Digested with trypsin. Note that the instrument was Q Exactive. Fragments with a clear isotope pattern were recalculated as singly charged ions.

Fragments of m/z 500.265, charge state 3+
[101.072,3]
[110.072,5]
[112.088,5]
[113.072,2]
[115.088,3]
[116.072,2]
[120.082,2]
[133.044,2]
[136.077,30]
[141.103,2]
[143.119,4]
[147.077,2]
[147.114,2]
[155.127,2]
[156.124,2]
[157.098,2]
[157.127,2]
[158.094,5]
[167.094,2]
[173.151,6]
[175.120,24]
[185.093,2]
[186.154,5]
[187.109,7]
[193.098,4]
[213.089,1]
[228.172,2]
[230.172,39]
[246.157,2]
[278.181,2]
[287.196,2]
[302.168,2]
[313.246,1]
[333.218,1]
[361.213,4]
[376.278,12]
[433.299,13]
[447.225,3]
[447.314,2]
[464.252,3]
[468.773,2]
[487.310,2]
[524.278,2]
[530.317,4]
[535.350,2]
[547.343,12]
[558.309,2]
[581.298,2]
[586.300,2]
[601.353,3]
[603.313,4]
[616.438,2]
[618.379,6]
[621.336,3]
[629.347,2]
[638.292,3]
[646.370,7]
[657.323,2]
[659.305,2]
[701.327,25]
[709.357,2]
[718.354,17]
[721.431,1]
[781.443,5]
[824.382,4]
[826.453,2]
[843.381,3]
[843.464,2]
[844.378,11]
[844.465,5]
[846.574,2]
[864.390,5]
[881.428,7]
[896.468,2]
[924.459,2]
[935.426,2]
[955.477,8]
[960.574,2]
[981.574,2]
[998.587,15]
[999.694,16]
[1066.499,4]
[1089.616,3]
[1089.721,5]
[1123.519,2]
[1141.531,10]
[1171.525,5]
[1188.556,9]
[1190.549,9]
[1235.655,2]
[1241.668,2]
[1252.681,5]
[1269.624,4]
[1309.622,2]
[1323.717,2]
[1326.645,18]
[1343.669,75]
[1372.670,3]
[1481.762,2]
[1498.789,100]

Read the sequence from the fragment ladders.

Precursor m/z 500.265, charge 3+, neutral mass 1497.773 Da.

The y series goes from the C-terminus, and its starting value is water plus a proton (19.018):
y1 376.278: +357.260 = K(+229.16)
y2 433.299: +57.021 = G
y3 547.343: +114.044 = N
y4 618.379: +71.036 = A
y5 781.443: +163.064 = Y
y6 896.468: +115.025 = D
Step from the last y ion to MH+: 602.31 = a stretch that the mass alone does not identify

Start at 1.007 (a proton) and follow the b series from the N-terminus:
b1 287.196: +286.189 = G with the terminal +229.16
b2 447.225: +160.029 = C(+57.02)
b4 718.354: +271.129 = a gap, perhaps D + R
b? 1066.499: +348.145 = a stretch that the mass alone does not identify
b? 1123.519: +57.020 = G
Subtracting water and the last b ion from MH+: 357.25 = K(+229.16)

b 447.225 plus y 896.468 differs from the neutral mass plus two protons by 156.09 = R

Record: peptide [+229.1629]-GC[+57.0215]RDYANGK[+229.1629], matched; mass 1497.776 Da, calculated.

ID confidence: confident
Ion assignments: 376.28 y1 +K[+229.1629] | 433.30 y2 +G | 547.34 y3 +N | 618.38 y4 +A | 781.44 y5 +Y | 896.47 y6 +D | 287.20 b1 +[+229.1629]-G | 447.23 b2 +C[+57.0215] | 302.17 b3 2+ +R | 718.35 b4 +D | 1066.50 b7 +YAN | 1123.52 b8 +G | 530.32 y3-NH3 | 601.35 y4-NH3 | 586.30 b3-NH3 | 701.33 b4-NH3 | 864.39 b5-NH3 | 935.43 b6-NH3 | 1498.79 prec | 112.09 immonium R-NH3 | 133.04 immonium C(cam) | 136.08 immonium Y | 230.17 intact tag